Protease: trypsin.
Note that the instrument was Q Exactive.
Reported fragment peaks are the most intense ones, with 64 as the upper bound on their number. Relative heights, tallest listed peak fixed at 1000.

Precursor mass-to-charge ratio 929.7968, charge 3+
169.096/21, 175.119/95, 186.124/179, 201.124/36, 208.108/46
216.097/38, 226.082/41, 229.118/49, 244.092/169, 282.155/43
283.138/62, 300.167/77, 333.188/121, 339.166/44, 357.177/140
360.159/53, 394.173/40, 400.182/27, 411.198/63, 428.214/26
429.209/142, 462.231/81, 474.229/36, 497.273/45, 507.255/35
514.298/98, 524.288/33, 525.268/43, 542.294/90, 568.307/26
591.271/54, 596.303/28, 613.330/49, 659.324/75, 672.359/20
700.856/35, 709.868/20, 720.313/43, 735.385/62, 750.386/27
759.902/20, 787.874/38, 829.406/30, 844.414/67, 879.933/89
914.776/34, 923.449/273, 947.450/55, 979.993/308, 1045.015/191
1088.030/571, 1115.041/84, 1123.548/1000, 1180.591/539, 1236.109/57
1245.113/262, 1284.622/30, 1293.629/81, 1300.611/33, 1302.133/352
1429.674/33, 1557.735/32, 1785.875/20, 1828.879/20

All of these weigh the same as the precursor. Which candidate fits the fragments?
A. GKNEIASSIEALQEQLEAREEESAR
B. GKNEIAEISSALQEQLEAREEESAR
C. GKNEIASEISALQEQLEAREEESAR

Candidate C.

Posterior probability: 0.99
Peaks accounted for: b2-NH3 at 169.096; y1 at 175.119; b2 at 186.124; int(IS) at 201.124; int(NE-CO) at 216.097; int(NE-H2O) at 226.082; int(NE) at 244.092; b3-H2O at 282.155; b3-NH3 at 283.138; b3 at 300.167; y3 at 333.188; int(NEI-H2O) at 339.166; int(NEI) at 357.177; b4-H2O at 411.198; int(NEIA) at 428.214; b4 at 429.209; y4 at 462.231; y8^2 at 474.229; a5 at 514.298; b5-NH3 at 525.268; b5 at 542.294; y5 at 591.271; b6-NH3 at 596.303; b6 at 613.330; y11^2 at 659.324; y6 at 720.313; y13^2 at 787.874; b8 at 829.406; y14^2 at 844.414; y15^2 at 879.933; y16^2 at 923.449; y8 at 947.450; y17^2 at 979.993; y19^2 at 1088.030; y20-NH3^2 at 1115.041; y20^2 at 1123.548; y11-NH3 at 1300.611; y16-NH3 at 1828.879